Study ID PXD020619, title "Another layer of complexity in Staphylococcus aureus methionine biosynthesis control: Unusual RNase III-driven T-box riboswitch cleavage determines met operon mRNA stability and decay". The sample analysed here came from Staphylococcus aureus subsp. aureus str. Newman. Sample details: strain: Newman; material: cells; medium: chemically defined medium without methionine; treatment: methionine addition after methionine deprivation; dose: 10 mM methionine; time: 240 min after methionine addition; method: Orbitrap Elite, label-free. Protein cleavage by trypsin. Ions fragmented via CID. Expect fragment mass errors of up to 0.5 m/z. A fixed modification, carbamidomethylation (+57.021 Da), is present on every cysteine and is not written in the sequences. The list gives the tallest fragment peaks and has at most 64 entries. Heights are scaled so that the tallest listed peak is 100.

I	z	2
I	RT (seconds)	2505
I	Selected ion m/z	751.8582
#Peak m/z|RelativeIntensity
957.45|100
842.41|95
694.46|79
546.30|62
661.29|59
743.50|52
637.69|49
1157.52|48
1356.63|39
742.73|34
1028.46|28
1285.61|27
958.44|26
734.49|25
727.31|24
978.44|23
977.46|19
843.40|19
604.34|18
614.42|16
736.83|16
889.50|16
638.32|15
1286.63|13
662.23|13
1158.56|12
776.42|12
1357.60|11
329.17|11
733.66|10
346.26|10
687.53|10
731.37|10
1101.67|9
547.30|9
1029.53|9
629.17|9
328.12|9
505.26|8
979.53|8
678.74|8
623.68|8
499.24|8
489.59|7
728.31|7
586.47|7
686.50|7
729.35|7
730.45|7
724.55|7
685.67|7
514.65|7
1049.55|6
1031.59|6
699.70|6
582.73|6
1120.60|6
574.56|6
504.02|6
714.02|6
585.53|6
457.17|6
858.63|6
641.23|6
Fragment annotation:
y3 +QAK: 346.26
y5 +AE: 546.30
y6 +D: 661.29
y7 +D: 776.42
y8 +I: 889.50
y11^2 +NRD: 637.69
y12^2 +I: 694.46
b4: 499.24
b5 +D: 614.42
b6 +I: 727.31
b7 +D: 842.41
b8 +D: 957.45
b9 +A: 1028.46
b10 +E: 1157.52
b11 +Q: 1285.61
b12 +A: 1356.63
y3-H2O: 328.12
y3-NH3: 329.17
y4-H2O: 457.17
parent-H2O^2: 742.73
y5 isotope: 547.30
y6 isotope: 662.23
b6 isotope: 728.31
b7 isotope: 843.40
b8 isotope: 958.44
b9 isotope: 1029.53
b10 isotope: 1158.56
b11 isotope: 1286.63
b12 isotope: 1357.60
Match: DINRDIDDAEQAK, 99%
PTMs: none
Monoisotopic mass: 1501.7009 Da
Mass error: +0.7 ppm
Share of listed intensity explained: 70%
Cleavages seen: 11 of 12
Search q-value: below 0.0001
Protein's organism: Staphylococcus aureus
Order not shown by the fragments: N3-R4